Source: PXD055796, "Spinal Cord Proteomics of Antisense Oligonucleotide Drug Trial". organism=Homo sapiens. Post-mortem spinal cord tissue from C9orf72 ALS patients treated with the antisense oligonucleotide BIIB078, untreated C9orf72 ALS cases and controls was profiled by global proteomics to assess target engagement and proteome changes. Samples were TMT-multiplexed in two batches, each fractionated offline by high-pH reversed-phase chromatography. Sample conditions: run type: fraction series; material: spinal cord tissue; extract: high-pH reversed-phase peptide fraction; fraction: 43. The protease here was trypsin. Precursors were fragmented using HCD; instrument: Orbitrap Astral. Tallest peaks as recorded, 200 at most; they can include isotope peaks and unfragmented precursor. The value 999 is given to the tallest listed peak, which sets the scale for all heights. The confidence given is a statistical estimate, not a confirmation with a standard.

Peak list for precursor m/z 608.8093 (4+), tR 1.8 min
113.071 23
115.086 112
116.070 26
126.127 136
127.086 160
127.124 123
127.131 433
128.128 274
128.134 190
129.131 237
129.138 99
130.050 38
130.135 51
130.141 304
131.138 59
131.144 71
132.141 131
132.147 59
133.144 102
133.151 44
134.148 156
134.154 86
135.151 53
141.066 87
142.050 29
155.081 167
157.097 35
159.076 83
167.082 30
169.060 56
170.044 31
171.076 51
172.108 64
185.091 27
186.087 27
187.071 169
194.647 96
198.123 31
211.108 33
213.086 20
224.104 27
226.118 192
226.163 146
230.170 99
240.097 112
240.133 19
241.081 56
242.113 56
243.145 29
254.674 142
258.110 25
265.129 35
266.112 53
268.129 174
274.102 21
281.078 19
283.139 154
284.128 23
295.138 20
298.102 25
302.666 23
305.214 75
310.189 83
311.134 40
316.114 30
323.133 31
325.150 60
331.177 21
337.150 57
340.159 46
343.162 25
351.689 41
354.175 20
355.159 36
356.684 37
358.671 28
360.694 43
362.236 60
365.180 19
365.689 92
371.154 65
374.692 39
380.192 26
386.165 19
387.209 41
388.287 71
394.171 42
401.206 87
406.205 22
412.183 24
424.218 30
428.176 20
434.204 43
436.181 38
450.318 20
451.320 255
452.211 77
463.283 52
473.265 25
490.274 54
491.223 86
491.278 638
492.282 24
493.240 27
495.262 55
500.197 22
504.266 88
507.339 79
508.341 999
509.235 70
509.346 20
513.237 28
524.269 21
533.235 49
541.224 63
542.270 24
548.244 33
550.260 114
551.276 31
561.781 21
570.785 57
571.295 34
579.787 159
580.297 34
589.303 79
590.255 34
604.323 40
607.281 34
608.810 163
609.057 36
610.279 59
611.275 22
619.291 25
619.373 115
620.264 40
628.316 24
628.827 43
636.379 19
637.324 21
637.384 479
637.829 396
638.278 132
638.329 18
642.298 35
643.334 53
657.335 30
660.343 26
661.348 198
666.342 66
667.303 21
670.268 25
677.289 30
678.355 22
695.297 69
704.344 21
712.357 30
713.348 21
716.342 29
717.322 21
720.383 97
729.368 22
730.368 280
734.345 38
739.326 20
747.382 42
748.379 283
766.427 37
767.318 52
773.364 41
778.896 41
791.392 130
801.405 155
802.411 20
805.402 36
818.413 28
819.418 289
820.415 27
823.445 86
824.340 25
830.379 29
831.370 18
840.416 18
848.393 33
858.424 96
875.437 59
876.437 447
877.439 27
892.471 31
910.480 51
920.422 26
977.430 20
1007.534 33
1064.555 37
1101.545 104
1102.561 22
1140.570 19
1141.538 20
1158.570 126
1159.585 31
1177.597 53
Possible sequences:
#1 [+304.2071]-GEP[+15.9949]GSAGPQGPP[+15.9949]GPSGEEGK[+304.2071] 0.90
PTMs: a TMTpro tag on the N-terminus, oxidation on P3, oxidation on P12 and a TMTpro tag on K20
Chemical formula: C90[13C]14H164N24[15N]4O38
Error: -1.3 ppm
Cleavages seen: 19 of 19
Organism: Homo sapiens
Peak labels: 126.127 reporter, 127.086 int. GP-CO, 127.124 reporter, 127.131 reporter, 128.128 reporter, 128.134 reporter, 129.131 reporter, 129.138 reporter, 130.135 reporter, 130.141 reporter, 131.138 reporter, 131.144 reporter, 132.141 reporter, 132.147 reporter, 133.144 reporter, 133.151 reporter, 134.148 reporter, 134.154 reporter, 135.151 reporter, 141.066 int. SA-H2O, 155.081 int. GP, 157.097 int. PS-CO, 159.076 int. SA, 167.082 int. PS-H2O, 169.060 int. GE-H2O, 171.076 int. P[+15.9949]G, 185.091 int. PS, 186.087 int. QG, 187.071 int. GE, 198.123 int. PQ-CO, 211.108 int. PP[+15.9949], 224.104 int. GPS-H2O, 226.118 int. PQ, 226.163 y1²⁺, 240.097 int. P[+15.9949]GS-H2O, 242.113 int. GPS, 254.674 y2²⁺, 258.110 int. P[+15.9949]GS, 268.129 int. GPP[+15.9949], 274.102 int. SGE, 283.139 int. GPQ, 298.102 int. GEE-H2O, 305.214 tag ion, 310.189 y3-H2O²⁺, 316.114 int. GEE, 325.150 int. GPP[+15.9949]G, 340.159 int. GPQG, 354.175 int. AGPQ, 355.159 int. P[+15.9949]GPS, 362.236 b1, 365.180 int. PP[+15.9949]GP, 371.154 int. PSGE, 380.192 int. PQGP, 386.165 int. P[+15.9949]GSAG, 412.183 int. P[+15.9949]GPSG, 451.320 y1, 452.211 int. PP[+15.9949]GPS, 463.283 a2, 473.265 b2-H2O, 491.278 b2, 492.282 b2+i, 493.240 int. PQGPP[+15.9949], 495.262 y7-H2O²⁺, 500.197 int. PSGEE, 504.266 y7²⁺, 508.341 y2, 509.235 int. PP[+15.9949]GPSG, 509.346 y2+i, 524.269 y8-NH3²⁺, 541.224 int. P[+15.9949]GPSGE, 550.260 int. PQGPP[+15.9949]G, 580.297 y9-H2O²⁺, 589.303 y9²⁺, 604.323 b3, 608.810 p⁴⁺, 609.057 p⁴⁺+i, 619.373 y3-H2O, 628.827 y10-H2O²⁺, 637.384 y3, 637.829 y10²⁺, 638.329 y10²⁺+i, 643.334 b4-H2O, 657.335 y11-H2O²⁺, 661.348 b4, 666.342 y11²⁺, 720.383 a5, 730.368 y12²⁺, 748.379 b5, 766.427 y4, 778.896 y13²⁺, 801.405 b6-H2O, 802.411 b6-H2O+i, 819.418 b6, 820.415 b6+i, 823.445 y5, 858.424 b7-H2O, 876.437 b7, 877.439 b7+i, 892.471 y6-H2O, 910.480 y6, 1007.534 y7, 1064.555 y8, 1101.545 b9, 1140.570 b10-H2O, 1141.538 b10-NH3, 1158.570 b10, 1177.597 y9